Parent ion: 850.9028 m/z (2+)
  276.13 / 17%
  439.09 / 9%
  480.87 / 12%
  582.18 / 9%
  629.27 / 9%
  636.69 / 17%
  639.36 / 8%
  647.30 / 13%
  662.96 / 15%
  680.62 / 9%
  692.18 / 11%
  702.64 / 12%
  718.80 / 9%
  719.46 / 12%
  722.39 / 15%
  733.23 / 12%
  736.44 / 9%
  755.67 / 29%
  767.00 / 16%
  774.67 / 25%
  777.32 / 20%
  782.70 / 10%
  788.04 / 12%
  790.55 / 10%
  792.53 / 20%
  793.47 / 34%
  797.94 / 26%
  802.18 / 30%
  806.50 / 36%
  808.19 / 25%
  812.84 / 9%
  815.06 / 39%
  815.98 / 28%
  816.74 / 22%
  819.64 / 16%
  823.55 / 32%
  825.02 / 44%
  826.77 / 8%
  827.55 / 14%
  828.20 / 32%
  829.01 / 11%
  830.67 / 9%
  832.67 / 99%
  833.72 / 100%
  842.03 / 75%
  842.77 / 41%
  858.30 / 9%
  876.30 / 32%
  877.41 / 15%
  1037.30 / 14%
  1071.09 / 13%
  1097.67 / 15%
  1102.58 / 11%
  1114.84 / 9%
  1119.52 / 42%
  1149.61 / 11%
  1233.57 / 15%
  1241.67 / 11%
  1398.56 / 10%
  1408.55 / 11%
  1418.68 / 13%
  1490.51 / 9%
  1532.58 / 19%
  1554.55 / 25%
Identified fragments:
- y2, 276.13
- y5, 647.30
- y8, 876.30
- y10, 1119.52
- y13, 1418.68
- y14, 1532.58
- y14(2+), 767.00
- y15(2+), 815.06
- b6, 582.18
- b8, 825.02
- b15, 1554.55
- y5-H2O, 629.27
- y8-H2O, 858.30
- y15-H2O(2+), 806.50
- b8-NH3, 808.19
- b11-NH3, 1037.30
- b14-NH3, 1408.55
- precursor-H2O(2+), 842.03
- precursor-NH3(2+), 842.77
- y8 13C, 877.41
Candidate peptides:
#1 APNGELNEGTAEEIEK 99%
Modified residues: none
Chemical formula: C70H113N19O30
Theoretical neutral mass: 1699.7901 Da
Mass error: +0.6 ppm
Backbone bonds with an ion: 8 of 15
Protein match: AAA family ATPase (B2M23_08370, A0AAC9QU19)
Protein positions: 193-208
Observed mass: 1699.791 Da
Residues whose order the peaks leave open: G4-L6, N7-E8, G9-A11, E12-I14

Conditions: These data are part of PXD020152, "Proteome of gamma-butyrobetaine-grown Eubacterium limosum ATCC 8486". Biological source: Eubacterium limosum. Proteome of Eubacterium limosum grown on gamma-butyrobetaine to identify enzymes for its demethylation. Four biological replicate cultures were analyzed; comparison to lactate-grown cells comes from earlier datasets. Digestion of the proteins employed trypsin. Measurements were performed with Orbitrap Fusion as the instrument. Expect fragment mass errors of up to 0.5 m/z.